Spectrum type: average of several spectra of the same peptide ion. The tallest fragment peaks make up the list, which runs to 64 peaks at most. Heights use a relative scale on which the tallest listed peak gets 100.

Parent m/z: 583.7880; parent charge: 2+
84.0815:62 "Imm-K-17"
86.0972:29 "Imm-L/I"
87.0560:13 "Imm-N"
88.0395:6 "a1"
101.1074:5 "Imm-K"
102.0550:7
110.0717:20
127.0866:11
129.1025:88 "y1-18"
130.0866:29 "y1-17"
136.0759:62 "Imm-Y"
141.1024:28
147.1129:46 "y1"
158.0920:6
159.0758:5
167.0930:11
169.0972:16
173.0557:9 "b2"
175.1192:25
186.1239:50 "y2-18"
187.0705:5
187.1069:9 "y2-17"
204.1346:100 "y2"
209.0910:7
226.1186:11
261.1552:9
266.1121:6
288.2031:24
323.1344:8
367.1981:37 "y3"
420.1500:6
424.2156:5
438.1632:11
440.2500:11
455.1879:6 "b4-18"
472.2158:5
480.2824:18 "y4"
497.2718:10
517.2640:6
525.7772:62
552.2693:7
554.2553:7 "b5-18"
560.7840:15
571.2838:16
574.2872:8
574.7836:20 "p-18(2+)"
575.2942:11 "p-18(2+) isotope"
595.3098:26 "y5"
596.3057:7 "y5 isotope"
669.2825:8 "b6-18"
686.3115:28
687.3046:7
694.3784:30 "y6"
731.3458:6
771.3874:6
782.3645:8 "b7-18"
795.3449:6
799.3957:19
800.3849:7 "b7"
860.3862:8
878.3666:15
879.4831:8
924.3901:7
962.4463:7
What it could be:
1. DGNK[Carboxymethyl]VDLYGK - 99%
Modified residues: carboxymethylation on K4
Calculated mass: 1165.5615 Da
Bonds covered: 7 of 9
Protein: Outer membrane porin F (ompF, P02931)
Location: 29-38
Order taken from the database: D1-G2, N3-K4

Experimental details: The origin of the sample is Escherichia coli. Fragmentation was done with HCD.